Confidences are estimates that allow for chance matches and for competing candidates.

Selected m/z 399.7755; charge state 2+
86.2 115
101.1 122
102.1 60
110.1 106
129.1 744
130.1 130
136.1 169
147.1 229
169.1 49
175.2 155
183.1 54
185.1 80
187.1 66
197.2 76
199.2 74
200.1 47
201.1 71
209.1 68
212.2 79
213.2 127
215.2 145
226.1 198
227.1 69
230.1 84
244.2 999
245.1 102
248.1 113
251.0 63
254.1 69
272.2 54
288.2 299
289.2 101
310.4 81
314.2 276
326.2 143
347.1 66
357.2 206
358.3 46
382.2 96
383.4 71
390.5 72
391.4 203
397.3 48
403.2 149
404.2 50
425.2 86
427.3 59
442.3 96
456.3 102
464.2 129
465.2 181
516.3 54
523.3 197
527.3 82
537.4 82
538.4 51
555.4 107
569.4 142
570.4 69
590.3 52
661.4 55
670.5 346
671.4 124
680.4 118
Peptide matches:
#1 KTLVLPK - secure, 99%
PTMs: none; Chemical formula: C38H71N9O9; Monoisotopic mass: 797.5375 Da; Share of listed intensity explained: 49%; Taxon: Homo sapiens; Measured neutral mass: 797.536 Da
Peaks accounted for: 147.1 y1 | 244.2 y2 | 357.2 y3 | 456.3 y4 | 569.4 y5 | 670.5 y6 | 230.1 b2 | 442.3 b4 | 555.4 b5 | 129.1 y1-H2O | 226.1 y2-H2O | 212.2 b2-H2O | 213.2 b2-NH3 | 326.2 b3-NH3 | 537.4 b5-H2O | 101.1 a1 | 86.2 imm(L/I) | 358.3 y3 isotope | 570.4 y5 isotope | 671.4 y6 isotope

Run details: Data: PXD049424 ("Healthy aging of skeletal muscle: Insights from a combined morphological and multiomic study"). Taxon: Homo sapiens. Sample conditions: material: skeletal muscle biopsy; clinical group: healthy (no neuromuscular disorder); extract: whole tissue protein lysate, tryptic digest. Proteins were cut into peptides with trypsin. Fragment spectra were generated by HCD and measured on Orbitrap Fusion Lumos. Expect fragment mass errors of up to 0.5 m/z.